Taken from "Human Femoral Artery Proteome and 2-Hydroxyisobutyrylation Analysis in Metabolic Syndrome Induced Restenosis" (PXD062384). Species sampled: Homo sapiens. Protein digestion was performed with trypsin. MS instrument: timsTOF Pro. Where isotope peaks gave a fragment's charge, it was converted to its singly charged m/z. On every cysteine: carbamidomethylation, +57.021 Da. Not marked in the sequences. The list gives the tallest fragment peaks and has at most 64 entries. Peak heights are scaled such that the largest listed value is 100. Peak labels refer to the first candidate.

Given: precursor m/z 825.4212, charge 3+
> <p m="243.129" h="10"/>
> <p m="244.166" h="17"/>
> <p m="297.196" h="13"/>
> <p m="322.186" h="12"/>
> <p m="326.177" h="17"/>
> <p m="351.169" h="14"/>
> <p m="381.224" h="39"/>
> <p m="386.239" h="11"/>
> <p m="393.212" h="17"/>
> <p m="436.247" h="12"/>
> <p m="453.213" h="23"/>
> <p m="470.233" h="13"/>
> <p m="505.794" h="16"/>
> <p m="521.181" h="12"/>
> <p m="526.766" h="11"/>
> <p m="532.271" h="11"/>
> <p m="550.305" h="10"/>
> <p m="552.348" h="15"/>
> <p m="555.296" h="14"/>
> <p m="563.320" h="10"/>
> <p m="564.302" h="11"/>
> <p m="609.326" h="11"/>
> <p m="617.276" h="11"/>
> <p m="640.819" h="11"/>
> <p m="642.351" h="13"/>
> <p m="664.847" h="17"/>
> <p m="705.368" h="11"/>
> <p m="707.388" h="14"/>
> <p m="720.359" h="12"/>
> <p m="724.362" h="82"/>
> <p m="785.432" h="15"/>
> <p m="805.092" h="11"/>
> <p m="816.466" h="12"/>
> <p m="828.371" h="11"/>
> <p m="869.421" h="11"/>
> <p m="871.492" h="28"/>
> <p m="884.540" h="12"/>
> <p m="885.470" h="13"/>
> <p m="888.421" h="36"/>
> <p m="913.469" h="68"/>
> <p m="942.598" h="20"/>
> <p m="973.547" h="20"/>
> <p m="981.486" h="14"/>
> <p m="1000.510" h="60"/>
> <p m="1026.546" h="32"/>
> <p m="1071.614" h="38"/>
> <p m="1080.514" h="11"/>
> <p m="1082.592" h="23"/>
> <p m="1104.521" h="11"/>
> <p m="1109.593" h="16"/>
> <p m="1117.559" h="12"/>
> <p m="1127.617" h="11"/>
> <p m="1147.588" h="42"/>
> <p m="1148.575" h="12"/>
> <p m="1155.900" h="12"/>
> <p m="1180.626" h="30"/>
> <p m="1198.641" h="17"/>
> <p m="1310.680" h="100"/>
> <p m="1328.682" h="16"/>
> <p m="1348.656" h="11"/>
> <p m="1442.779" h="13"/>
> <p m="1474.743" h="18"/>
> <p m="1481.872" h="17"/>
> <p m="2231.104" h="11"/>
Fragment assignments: {"244.166": "y2", "381.224": "y3", "555.296": "b11-H2O^2", "564.302": "b11^2", "724.362": "y6", "869.421": "y7-H2O", "885.470": "a9", "913.469": "b9", "1000.510": "y8", "1026.546": "b10", "1109.593": "b11-H2O", "1147.588": "y9", "1180.626": "b12-H2O", "1198.641": "b12", "1474.743": "b14", "2231.104": "b20"}
Top hit: KIEIGDGAELTAEFLYDEVHPK [fairly high]
Elemental formula: C112H172N26O37
Precursor mass error: +1.7 ppm
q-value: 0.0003
Source protein: Twinfilin-2 (TWF2, Q6IBS0)
Location: 294-315
Protein's organism: Homo sapiens
Residues the ladder does not order: K1-E9, L15-Y16, D17-V19, P21-K22